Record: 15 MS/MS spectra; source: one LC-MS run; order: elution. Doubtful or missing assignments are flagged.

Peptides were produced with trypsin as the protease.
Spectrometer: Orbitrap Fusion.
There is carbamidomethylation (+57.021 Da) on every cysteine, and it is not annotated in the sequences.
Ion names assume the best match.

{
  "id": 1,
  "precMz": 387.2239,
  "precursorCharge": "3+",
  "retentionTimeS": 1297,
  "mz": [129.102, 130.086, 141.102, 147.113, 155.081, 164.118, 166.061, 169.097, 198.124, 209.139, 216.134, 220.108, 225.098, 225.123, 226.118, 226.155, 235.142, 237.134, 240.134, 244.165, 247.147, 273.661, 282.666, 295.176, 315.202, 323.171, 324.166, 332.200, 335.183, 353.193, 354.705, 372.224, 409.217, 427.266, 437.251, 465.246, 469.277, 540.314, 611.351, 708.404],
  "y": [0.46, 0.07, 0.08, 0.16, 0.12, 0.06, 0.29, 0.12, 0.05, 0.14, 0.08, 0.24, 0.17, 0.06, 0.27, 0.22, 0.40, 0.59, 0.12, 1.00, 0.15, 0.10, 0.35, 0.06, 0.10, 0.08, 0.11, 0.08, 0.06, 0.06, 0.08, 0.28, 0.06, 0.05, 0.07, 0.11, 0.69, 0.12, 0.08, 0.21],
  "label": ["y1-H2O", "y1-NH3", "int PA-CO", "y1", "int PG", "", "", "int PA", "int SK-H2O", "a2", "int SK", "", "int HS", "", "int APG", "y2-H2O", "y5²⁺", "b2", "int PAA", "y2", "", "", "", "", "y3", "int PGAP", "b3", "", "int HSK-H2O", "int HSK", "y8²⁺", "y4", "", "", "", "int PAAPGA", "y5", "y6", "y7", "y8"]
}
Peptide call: VHSKPAAPGAPK
Confidence: 99%

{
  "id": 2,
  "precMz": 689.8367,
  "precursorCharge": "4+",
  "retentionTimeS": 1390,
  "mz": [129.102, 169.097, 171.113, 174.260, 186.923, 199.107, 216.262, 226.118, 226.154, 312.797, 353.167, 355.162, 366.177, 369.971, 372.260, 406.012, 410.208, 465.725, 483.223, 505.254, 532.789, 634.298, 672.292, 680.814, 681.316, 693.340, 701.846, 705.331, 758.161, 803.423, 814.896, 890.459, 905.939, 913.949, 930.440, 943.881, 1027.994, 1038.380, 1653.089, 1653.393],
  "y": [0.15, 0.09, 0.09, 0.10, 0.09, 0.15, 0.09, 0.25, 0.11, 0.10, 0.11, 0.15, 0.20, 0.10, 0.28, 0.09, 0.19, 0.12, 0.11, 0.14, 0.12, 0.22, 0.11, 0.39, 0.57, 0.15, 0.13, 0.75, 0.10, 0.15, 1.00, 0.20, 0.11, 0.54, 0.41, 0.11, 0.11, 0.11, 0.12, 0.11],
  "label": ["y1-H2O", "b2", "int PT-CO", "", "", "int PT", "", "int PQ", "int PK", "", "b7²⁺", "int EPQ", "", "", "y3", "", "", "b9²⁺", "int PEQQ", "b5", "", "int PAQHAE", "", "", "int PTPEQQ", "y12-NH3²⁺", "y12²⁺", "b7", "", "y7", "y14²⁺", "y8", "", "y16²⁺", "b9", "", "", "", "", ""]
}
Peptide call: APAQHAEPQPTPEQQQQSSESQPKK
Confidence: 90%

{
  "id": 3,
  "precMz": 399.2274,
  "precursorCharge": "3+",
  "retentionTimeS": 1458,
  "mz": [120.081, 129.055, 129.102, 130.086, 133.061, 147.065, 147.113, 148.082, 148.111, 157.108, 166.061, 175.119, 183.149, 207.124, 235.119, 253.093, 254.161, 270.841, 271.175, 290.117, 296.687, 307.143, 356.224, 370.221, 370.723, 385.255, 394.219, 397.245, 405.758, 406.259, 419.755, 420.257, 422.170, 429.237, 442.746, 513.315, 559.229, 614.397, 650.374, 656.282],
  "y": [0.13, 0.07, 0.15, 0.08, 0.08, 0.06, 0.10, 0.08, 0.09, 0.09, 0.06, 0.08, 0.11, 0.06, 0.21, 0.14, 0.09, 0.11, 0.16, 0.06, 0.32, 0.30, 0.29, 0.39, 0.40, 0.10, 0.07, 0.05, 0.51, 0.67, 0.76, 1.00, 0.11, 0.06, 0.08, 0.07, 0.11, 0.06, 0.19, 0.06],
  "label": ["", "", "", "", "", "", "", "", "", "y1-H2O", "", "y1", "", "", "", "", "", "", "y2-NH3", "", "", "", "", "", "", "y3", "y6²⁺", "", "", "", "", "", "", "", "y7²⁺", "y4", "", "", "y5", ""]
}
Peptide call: TPLPHHQPLR
Confidence: 90%

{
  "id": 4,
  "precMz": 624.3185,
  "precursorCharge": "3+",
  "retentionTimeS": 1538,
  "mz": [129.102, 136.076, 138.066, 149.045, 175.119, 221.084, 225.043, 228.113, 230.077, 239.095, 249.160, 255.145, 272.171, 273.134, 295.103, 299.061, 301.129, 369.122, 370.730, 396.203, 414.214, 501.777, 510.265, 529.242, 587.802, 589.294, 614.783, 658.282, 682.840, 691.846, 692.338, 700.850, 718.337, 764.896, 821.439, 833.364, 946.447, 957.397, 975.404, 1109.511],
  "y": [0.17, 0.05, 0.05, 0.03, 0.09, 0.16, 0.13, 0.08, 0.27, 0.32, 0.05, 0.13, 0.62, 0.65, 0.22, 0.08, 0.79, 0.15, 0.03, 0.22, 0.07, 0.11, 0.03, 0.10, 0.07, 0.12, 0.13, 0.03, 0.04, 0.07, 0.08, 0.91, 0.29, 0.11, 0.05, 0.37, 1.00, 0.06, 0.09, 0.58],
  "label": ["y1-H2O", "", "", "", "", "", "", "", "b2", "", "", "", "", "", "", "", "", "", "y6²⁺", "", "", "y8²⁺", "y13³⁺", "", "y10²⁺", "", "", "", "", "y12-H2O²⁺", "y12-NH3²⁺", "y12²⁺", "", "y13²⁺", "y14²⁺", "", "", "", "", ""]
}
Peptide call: DNLKPEGDFDRPSRPK
Confidence: 90%
Probably co-isolated: HYLDESTEPR, 2+, precursor 623.79. Ions: y1 175.119, y2 272.171, b2 301.129, b3 414.214, b4 529.242, y5 589.294, b5 658.282, y6 718.337, y7 833.364, y8 946.447, b8 975.404, y9 1109.511

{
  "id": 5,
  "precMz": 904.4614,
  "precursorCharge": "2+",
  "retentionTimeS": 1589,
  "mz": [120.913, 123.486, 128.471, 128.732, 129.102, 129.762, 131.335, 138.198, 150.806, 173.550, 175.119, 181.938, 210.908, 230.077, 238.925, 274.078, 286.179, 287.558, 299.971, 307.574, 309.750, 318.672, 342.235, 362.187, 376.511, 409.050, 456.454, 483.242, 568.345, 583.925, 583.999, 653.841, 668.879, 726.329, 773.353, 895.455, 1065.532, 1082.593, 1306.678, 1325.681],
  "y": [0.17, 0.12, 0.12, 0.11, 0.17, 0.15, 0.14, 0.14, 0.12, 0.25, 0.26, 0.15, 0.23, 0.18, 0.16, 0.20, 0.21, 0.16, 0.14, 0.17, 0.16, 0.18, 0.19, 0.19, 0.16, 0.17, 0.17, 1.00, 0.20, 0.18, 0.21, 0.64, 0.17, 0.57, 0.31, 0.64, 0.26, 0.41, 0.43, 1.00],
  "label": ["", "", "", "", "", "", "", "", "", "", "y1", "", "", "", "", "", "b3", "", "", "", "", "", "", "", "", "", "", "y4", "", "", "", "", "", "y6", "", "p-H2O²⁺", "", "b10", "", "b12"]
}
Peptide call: AITVANQIRDQDHNGR
Confidence: 90%

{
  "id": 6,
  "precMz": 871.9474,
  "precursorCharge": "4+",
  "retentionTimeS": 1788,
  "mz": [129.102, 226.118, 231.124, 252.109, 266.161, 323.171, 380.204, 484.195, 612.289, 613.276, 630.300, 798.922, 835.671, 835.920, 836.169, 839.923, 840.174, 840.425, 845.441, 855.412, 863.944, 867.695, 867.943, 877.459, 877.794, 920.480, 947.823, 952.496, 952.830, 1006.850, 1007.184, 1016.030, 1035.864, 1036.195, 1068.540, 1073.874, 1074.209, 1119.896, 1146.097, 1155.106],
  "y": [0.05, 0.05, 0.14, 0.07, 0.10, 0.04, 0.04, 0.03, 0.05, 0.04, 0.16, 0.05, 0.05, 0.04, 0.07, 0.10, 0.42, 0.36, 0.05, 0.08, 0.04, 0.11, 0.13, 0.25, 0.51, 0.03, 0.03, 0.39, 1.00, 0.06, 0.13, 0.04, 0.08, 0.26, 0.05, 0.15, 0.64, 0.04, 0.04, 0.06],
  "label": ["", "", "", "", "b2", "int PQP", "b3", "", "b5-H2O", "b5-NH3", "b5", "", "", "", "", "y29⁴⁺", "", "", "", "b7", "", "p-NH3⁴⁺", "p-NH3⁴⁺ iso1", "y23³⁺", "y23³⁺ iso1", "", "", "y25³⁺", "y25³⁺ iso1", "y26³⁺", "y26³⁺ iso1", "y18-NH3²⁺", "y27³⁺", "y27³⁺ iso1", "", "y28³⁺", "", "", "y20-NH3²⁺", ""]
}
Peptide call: KHNSYPQPPQPYPAQRPPGPRYPPYTTPPR
Confidence: 60%
Competing matches: something unlisted, probability 40%

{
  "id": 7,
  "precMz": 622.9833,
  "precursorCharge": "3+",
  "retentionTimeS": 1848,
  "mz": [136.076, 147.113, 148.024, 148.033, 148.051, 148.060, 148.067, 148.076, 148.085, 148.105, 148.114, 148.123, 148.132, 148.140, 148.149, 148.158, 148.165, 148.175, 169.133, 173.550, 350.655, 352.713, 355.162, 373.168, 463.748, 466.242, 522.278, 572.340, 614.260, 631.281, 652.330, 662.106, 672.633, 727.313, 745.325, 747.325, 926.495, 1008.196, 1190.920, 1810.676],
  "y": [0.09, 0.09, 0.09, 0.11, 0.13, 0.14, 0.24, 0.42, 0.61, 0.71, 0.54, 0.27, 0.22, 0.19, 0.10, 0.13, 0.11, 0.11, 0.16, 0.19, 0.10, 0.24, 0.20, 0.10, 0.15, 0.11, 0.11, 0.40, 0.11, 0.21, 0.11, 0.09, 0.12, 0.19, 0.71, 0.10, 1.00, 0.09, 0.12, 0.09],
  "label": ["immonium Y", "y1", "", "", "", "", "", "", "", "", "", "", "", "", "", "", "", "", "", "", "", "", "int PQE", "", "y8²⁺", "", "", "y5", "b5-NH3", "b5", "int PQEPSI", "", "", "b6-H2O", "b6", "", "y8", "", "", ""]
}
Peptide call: QPYNQNPVPQEPSIQK
Confidence: 90%

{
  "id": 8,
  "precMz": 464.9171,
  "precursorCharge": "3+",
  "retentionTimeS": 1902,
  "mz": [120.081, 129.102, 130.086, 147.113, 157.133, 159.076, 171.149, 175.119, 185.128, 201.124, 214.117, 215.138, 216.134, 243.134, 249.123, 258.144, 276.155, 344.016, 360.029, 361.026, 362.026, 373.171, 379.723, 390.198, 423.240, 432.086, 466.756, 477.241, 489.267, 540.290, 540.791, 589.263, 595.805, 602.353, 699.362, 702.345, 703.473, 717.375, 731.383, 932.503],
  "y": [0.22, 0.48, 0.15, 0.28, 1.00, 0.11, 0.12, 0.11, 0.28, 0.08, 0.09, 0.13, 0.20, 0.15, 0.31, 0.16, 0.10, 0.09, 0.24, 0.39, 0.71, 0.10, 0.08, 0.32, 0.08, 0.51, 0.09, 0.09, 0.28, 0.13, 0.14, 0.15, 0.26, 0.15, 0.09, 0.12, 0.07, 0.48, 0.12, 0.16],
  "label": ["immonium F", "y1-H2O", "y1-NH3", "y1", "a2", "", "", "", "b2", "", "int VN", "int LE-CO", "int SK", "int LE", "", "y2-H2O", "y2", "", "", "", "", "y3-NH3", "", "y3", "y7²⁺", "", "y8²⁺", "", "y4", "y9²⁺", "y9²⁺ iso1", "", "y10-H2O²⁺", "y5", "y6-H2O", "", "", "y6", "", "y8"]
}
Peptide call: ALEFSKDIVNEK
Confidence: 99%

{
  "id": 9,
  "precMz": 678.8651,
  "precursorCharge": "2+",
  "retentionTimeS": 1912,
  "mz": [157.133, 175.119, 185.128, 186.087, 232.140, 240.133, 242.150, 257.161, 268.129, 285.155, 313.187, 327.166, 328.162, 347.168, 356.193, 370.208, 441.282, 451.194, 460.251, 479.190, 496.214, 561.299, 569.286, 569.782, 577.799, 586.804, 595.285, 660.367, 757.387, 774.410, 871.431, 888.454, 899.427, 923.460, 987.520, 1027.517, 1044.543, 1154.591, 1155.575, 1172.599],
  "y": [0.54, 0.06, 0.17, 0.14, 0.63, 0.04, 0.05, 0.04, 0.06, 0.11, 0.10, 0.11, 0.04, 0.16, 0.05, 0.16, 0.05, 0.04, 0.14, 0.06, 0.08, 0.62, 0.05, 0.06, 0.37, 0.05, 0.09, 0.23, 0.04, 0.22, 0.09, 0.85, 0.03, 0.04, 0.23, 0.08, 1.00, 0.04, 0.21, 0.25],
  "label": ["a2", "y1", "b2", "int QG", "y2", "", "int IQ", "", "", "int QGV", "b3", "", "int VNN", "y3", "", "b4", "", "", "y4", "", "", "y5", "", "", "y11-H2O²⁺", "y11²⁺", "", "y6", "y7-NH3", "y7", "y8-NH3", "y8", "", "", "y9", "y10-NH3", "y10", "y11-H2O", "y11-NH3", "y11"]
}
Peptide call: AIQGVNNVTLDGR
Confidence: 99%

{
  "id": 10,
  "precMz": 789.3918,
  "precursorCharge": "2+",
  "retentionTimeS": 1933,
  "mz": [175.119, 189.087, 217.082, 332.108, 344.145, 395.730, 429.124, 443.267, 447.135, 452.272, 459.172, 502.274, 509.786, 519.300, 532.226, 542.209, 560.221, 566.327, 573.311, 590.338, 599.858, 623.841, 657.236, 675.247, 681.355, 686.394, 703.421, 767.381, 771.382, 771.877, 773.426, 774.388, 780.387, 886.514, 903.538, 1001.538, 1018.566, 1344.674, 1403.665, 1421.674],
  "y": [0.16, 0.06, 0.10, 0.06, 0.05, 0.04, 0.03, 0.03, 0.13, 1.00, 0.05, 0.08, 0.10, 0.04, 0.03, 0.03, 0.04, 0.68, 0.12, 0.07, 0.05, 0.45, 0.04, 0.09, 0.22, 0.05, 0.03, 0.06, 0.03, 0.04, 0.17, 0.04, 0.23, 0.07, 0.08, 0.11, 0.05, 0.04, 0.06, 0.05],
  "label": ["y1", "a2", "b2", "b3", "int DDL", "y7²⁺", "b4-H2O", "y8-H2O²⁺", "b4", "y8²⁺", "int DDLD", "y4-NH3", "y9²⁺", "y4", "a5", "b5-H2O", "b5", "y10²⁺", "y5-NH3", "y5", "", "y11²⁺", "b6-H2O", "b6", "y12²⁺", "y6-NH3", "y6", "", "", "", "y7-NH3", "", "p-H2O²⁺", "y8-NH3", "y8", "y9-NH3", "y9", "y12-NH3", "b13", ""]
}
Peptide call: SEDDLDLSIASTRR
Confidence: 75%
Competing matches: SEDDLDLSLASTRR, probability 25%
I/L variants: identical fragment masses.

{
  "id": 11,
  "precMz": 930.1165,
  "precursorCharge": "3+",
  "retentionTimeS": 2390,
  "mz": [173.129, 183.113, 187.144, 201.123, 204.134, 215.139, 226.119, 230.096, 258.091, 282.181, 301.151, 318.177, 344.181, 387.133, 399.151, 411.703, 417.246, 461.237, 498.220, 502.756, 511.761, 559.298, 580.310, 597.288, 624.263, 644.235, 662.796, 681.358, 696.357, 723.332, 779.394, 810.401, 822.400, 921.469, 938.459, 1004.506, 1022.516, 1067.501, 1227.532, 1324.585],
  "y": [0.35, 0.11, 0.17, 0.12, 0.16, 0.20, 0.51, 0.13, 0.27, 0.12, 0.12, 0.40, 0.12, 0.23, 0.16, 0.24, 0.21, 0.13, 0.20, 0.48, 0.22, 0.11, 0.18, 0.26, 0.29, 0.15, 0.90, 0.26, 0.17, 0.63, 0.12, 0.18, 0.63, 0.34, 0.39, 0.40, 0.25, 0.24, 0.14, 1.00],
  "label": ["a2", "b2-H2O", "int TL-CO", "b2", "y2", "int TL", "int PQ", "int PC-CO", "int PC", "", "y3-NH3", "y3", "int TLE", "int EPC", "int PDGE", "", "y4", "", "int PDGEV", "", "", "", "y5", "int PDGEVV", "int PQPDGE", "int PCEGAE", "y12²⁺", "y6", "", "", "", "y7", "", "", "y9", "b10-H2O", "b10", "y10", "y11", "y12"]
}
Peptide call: SIPQPDGEVVVTLEPCEGAETYVNGK
Confidence: 90%

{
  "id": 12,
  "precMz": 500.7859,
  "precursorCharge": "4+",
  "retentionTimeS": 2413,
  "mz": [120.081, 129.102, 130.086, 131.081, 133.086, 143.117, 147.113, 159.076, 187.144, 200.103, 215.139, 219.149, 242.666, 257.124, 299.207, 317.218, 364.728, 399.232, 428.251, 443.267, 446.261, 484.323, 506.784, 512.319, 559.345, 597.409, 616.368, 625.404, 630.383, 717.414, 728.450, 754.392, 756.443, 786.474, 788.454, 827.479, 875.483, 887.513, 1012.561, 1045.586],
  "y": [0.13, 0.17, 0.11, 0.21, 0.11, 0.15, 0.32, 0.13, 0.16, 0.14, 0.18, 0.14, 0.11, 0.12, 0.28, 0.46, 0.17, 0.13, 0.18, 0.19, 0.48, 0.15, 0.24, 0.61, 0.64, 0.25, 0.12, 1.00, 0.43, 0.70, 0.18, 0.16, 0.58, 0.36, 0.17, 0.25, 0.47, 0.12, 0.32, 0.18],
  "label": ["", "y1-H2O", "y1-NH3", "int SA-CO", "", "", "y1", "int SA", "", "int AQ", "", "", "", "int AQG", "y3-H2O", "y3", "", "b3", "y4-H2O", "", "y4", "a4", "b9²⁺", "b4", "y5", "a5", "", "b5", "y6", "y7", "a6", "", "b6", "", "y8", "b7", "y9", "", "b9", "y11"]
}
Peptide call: LRELLMAQGLSASALEGLK
Confidence: 99%

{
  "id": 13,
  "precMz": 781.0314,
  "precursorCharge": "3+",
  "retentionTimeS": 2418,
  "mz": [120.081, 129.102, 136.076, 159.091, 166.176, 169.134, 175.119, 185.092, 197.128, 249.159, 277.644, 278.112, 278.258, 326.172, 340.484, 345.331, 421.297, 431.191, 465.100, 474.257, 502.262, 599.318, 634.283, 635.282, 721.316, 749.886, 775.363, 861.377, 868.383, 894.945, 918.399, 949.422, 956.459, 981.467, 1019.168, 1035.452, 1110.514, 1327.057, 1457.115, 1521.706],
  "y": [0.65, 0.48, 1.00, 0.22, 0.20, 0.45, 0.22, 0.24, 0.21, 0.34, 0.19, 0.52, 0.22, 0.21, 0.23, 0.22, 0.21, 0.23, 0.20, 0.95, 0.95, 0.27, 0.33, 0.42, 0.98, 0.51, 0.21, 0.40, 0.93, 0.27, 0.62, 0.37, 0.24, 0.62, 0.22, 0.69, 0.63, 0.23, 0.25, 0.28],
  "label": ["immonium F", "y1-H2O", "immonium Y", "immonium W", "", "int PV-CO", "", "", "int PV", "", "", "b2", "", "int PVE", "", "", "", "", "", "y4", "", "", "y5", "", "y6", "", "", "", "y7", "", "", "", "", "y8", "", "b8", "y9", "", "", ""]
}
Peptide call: YNNWDKVDPVELFSCPTEK
Confidence: 90%

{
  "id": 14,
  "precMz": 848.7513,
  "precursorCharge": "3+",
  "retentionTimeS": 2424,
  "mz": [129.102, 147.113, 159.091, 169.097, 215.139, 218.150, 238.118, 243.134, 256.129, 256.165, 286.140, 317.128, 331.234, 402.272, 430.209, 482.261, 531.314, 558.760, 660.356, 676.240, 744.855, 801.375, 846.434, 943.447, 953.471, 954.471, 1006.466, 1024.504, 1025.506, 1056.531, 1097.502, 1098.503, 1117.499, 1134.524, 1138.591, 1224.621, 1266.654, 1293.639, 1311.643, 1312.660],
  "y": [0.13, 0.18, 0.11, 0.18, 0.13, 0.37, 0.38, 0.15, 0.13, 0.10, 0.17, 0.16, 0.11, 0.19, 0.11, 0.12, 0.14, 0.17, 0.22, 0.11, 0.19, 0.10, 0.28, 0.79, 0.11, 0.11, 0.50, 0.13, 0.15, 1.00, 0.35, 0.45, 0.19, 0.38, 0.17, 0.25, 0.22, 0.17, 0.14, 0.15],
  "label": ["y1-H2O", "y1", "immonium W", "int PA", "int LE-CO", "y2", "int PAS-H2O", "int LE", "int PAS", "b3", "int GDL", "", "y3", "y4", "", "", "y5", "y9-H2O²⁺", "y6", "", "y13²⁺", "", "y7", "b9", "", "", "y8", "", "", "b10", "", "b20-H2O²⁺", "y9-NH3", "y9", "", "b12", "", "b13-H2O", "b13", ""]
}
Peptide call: AALEETRGDLPASVQCWEEAIAK
Confidence: 99%

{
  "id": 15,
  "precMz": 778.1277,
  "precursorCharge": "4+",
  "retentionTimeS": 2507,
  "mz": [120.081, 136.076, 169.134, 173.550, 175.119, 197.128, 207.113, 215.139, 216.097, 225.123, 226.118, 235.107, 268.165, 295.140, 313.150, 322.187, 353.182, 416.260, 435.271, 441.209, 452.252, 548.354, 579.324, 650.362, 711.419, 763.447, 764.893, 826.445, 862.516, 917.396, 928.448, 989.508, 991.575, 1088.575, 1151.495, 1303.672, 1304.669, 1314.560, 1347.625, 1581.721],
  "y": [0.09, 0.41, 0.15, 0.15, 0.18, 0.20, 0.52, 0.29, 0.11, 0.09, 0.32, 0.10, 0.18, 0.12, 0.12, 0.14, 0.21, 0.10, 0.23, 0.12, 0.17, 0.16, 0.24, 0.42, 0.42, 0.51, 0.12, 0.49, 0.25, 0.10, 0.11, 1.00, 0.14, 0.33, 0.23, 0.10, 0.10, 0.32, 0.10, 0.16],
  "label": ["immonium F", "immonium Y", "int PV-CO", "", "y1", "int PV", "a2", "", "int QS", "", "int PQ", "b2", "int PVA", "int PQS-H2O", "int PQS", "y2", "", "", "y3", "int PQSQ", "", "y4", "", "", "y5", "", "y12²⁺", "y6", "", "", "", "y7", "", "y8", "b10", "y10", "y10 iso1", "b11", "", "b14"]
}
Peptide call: SFGTEDRETQYPVAPQSQVYDYILFR
Confidence: 99%